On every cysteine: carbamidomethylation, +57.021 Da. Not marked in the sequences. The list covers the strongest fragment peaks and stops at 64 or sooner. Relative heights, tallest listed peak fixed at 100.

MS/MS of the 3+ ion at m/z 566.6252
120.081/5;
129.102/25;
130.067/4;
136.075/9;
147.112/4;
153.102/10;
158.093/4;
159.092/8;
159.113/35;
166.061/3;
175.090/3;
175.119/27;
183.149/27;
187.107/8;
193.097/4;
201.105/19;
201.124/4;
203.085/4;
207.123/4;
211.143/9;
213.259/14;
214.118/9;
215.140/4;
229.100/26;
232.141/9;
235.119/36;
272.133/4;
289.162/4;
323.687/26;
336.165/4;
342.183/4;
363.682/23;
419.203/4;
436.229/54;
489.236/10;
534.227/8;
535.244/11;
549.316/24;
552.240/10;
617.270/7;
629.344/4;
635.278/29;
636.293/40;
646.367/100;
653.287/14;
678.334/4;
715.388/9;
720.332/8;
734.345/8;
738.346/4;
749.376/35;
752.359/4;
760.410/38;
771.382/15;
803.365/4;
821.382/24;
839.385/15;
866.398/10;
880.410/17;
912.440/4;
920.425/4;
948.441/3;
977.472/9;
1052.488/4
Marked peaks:
175.119 → y1
289.162 → y2
436.229 → y3
549.316 → y4
646.367 → y5
323.687 → y5 2+
760.410 → y6
187.107 → b2
738.346 → b7
839.385 → b8
158.093 → y1-NH3
272.133 → y2-NH3
419.203 → y3-NH3
629.344 → y5-NH3
720.332 → b7-H2O
821.382 → b8-H2O
159.113 → a2
183.149 → internal PI-CO
201.124 → internal TV
207.123 → internal PH-CO
211.143 → internal PI
214.118 → internal VN
235.119 → internal PH
336.165 → internal PHT
552.240 → internal PHTSE
653.287 → internal PHTSET
120.081 → immonium F
First choice: SVPHTSETVNPIFNR (0.99)
PTMs: none | Bonds covered: 9 of 14 | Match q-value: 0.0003 | Protein: Endonuclease/exonuclease/phosphatase domain-containing protein (DPMN_046475, A0A9D4D6V4) | Residues: 680-694 | Precursor neutral mass: 1696.854 Da | Residues whose order the peaks leave open: S1-V2, P3-E7
Probably co-isolated: GVPMITTSDGR (2+, m/z 567.28): y2 232.141, y5 535.244, y6 636.293, y7 749.376, y9 977.472

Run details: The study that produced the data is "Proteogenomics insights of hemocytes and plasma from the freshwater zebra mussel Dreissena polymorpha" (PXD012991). Source species: Dreissena polymorpha. For digestion, trypsin was used. Spectrometer: Q Exactive.